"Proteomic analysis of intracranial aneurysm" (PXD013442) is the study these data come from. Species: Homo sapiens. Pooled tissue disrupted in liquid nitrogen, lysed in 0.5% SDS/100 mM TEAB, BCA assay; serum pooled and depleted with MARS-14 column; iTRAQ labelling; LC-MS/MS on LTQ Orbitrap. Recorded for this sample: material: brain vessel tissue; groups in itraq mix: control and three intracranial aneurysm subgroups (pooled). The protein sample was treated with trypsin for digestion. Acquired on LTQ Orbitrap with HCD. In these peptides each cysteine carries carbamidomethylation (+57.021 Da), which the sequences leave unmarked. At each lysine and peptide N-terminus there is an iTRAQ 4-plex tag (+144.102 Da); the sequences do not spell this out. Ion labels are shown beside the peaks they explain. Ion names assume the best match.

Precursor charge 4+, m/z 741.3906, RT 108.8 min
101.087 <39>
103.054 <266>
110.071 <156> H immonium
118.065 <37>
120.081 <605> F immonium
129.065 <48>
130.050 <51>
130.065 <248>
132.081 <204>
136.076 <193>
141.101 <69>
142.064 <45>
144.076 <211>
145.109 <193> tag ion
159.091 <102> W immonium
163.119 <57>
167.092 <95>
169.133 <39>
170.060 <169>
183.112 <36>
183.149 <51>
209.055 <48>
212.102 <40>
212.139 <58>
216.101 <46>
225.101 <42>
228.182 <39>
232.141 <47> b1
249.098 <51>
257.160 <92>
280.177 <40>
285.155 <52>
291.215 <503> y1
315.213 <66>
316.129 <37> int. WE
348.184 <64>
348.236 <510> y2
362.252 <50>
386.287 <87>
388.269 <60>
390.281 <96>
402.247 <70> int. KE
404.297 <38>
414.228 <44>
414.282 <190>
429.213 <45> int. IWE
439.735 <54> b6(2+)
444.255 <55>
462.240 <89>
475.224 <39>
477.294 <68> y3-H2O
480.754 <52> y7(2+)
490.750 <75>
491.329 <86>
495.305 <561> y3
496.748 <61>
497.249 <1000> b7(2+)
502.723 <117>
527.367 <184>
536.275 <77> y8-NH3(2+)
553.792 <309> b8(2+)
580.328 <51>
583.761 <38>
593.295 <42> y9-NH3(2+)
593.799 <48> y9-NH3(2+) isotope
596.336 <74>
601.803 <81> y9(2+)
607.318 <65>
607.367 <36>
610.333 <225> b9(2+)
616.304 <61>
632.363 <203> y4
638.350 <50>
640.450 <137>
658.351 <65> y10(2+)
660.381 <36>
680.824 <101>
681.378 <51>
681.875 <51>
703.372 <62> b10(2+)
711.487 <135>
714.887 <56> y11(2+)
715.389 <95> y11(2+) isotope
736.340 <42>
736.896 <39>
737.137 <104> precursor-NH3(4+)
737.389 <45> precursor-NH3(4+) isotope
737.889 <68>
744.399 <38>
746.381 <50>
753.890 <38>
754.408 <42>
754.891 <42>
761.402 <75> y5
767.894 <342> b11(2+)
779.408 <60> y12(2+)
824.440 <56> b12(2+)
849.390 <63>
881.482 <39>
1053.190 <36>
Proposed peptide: SMGGKEDLIWELLNQAQEHFGK
Chance of being right: 99%
Modified residues: only the fixed ones; Formula: C124[13C]9H208N33[15N]3O38S; Precursor mass error: -1.7 ppm; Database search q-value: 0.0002; From protein: Serotransferrin (TF, P02787); Position in protein: 274-295; Taxon: Homo sapiens; Precursor neutral mass: 2961.533 Da